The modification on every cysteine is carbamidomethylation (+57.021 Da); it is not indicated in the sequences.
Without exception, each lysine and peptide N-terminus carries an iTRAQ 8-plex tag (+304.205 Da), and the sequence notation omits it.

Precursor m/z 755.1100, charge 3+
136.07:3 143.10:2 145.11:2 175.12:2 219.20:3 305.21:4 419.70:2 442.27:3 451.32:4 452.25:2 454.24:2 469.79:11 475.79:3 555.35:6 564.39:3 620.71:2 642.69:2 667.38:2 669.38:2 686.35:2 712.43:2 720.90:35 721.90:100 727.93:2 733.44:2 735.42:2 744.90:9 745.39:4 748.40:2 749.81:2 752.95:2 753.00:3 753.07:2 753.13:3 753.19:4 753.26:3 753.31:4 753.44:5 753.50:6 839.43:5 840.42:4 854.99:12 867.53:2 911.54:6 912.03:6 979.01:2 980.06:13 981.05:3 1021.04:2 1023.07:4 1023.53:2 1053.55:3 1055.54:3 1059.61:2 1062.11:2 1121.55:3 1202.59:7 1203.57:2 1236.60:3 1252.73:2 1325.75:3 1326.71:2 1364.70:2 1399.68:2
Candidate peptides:
1. HIPLNAIFDAPYKR (0.90)
Modifications: only the fixed ones; Calculated mass: 2262.3098 Da; Explained intensity: 14%; Bond coverage: 6 of 13; From protein: Uncharacterized protein (PTTT1_LOCUS47035, A0A8J9T5A4); Species: Phaeodactylum tricornutum; Order not shown by the fragments: P3-A6, I7-D9, P11-K13
Peak annotations: imm(Y) at 136.07 | y1 at 175.12 | b1 at 442.27 | y5^2+ at 469.79 | b6^2+ at 475.79 | b2 at 555.35 | y12^2+ at 854.99 | y4 at 867.53 | y13^2+ at 911.54 | b9 at 1325.75

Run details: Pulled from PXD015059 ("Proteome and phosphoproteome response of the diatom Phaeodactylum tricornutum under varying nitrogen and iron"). The sample comes from Phaeodactylum tricornutum. Conditions of this sample: material: cells. The peptides result from digestion with trypsin. MS instrument: LTQ Orbitrap Velos.